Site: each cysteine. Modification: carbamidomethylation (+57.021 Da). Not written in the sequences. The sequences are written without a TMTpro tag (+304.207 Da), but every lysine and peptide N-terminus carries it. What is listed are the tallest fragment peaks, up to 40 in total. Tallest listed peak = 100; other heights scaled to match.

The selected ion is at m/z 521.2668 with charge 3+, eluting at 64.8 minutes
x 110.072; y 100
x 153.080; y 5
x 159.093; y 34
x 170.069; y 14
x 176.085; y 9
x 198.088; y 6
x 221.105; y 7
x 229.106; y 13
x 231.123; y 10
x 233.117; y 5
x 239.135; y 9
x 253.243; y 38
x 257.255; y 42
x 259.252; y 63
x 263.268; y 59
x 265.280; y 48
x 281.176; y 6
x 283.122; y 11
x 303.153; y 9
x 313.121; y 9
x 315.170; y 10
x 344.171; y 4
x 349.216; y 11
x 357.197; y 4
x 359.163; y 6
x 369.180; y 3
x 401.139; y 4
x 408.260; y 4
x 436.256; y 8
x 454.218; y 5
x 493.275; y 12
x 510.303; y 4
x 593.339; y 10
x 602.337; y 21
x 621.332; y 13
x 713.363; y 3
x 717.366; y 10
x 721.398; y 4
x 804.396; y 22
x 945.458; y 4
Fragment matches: 110.072 [imm(H)], 159.093 [imm(W)], 344.171 [y2-NH3], 408.260 [a1], 436.256 [b1], 493.275 [b2], 593.339 [a3], 602.337 [y4], 621.332 [b3], 717.366 [y5], 804.396 [y6]
Peptide: MGQHSDIQWR
Confidence in the match: 99%
Mods: only the fixed ones
Elemental formula: C61[13C]7H105N19[15N]2O19S
Calculated monoisotopic mass: 1560.7792 Da
Share of listed intensity explained: 36%

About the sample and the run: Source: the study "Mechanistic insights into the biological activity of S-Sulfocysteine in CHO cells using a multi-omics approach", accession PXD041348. Derived from Cricetulus griseus. Proteolysis: trypsin. Instrument = timsTOF Pro.